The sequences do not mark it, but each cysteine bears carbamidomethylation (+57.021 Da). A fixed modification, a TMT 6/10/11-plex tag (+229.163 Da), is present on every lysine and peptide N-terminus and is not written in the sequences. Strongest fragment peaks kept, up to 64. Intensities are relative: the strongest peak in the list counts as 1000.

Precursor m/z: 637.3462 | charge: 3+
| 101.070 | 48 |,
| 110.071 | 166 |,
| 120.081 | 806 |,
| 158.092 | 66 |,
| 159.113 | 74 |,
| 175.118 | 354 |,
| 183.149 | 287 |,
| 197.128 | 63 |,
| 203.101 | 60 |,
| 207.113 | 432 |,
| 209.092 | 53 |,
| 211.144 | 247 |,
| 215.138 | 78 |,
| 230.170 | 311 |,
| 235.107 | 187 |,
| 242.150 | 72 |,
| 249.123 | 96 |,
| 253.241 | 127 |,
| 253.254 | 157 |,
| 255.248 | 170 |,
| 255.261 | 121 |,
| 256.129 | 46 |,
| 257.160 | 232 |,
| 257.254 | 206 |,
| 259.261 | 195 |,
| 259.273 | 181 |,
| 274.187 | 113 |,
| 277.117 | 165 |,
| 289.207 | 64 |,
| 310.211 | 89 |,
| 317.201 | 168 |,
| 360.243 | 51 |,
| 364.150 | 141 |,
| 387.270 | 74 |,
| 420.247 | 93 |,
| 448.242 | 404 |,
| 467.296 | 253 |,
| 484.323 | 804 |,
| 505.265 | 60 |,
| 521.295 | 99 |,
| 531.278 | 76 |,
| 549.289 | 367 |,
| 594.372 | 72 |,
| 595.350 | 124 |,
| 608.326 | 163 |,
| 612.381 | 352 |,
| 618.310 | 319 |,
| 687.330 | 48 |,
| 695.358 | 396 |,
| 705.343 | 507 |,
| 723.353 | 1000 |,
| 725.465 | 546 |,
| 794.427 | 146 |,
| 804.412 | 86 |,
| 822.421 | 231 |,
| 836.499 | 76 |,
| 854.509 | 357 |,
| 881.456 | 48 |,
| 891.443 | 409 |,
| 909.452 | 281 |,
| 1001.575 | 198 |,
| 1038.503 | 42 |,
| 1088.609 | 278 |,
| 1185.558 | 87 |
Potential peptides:
  SMTSSVSFELQPIVR | 99%
Modifications: only the fixed ones | Molecular formula: C81[13C]4H141N20[15N]O26S | Monoisotopic mass: 1909.0182 Da | Explained intensity: 85% | Cleavages seen: 13 of 14 | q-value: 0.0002 | Order taken from the database: none
Fragment matches: 175.118 (y1) | 274.187 (y2) | 387.270 (y3) | 484.323 (y4) | 612.381 (y5) | 725.465 (y6) | 854.509 (y7) | 1001.575 (y8) | 1088.609 (y9) | 317.201 (b1) | 448.242 (b2) | 549.289 (b3) | 723.353 (b5) | 822.421 (b6) | 909.452 (b7) | 1185.558 (b9) | 158.092 (y1-NH3) | 257.160 (y2-NH3) | 467.296 (y4-NH3) | 595.350 (y5-NH3) | 836.499 (y7-H2O) | 531.278 (b3-H2O) | 618.310 (b4-H2O) | 705.343 (b5-H2O) | 804.412 (b6-H2O) | 891.443 (b7-H2O) | 1038.503 (b8-H2O) | 289.207 (a1) | 420.247 (a2) | 521.295 (a3) | 695.358 (a5) | 794.427 (a6) | 881.456 (a7) | 183.149 (int(PI-CO)) | 207.113 (int(SF-CO)) | 211.144 (int(PI)) | 235.107 (int(SF)) | 242.150 (int(LQ)) | 249.123 (int(FE-CO)) | 277.117 (int(FE)) | 310.211 (int(PIV)) | 364.150 (int(SFE)) | 101.070 (Imm-Q) | 120.081 (Imm-F) | 230.170 (whole tag)

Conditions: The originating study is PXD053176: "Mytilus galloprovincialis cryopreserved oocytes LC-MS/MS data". The sample under study is from Mytilus galloprovincialis. The study tests how two cryoprotectants, dimethyl sulfoxide and ethylene glycol, affect Mediterranean mussel oocytes, either alone with flash freezing or followed by monitored slow freezing, against seawater controls. Oocytes from four females were split into five treatments. The 20 samples were TMT-labelled and pooled, so each run holds a mix of conditions. Conditions of this sample: material: oocytes; multiplexed conditions: seawater control, DMSO 1.5 M, ethylene glycol 1.5 M, each cryoprotectant with flash freezing or monitored slow freezing; fraction: 7. Digested with trypsin. Instrument | LTQ Orbitrap Elite.